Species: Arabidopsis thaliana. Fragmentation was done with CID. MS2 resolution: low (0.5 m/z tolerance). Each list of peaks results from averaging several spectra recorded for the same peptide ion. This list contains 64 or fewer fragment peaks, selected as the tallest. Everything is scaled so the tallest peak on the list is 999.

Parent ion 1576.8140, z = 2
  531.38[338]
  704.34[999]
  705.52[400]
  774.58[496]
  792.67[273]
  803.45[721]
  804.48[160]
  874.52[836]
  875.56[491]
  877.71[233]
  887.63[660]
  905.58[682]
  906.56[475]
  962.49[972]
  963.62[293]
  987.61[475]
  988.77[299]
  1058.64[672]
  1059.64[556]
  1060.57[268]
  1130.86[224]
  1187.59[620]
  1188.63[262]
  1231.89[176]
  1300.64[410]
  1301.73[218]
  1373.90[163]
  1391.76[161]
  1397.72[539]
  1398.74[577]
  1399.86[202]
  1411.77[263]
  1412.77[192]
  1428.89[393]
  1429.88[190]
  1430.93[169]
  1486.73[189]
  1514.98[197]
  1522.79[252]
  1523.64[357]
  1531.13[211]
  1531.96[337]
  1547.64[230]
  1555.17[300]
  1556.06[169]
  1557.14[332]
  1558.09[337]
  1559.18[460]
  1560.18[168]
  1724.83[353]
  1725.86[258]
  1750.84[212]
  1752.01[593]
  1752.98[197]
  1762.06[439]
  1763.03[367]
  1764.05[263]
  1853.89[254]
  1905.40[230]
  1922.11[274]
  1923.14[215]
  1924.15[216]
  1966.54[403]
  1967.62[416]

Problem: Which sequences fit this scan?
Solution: [+304.2054]-LIC[+57.0215]TIGPATC[+57.0215]GFEQLEALAVGGMNVAR (confidence 99%)

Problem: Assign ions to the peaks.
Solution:
m/z 704.34: y7
m/z 962.49: b6
m/z 874.52: y9
m/z 803.45: y8
m/z 905.58: b5
m/z 1058.64: y11
m/z 887.63: b5-H2O
m/z 1187.59: y12
m/z 875.56: y9 iso1
m/z 987.61: y10
m/z 906.56: b5 iso1
m/z 1762.06: y17
m/z 1300.64: y13
m/z 705.52: y7 iso1
m/z 1428.89: y14
m/z 1763.03: y17 iso1
m/z 1724.83: b13
m/z 531.38: b2
m/z 988.77: y10 iso1
m/z 963.62: b6 iso1
m/z 1922.11: y18
m/z 792.67: b4
m/z 1411.77: y14-NH3
m/z 1188.63: y12 iso1
m/z 1725.86: b13 iso1
m/z 877.71: a5
m/z 1130.86: b8
m/z 1301.73: y13 iso1
m/z 1923.14: y18 iso1
m/z 1412.77: y14-NH3 iso1
m/z 1429.88: y14 iso1
m/z 1231.89: y24^2 or b9
m/z 1373.90: b10-H2O
m/z 1391.76: b10
m/z 804.48: y8 iso1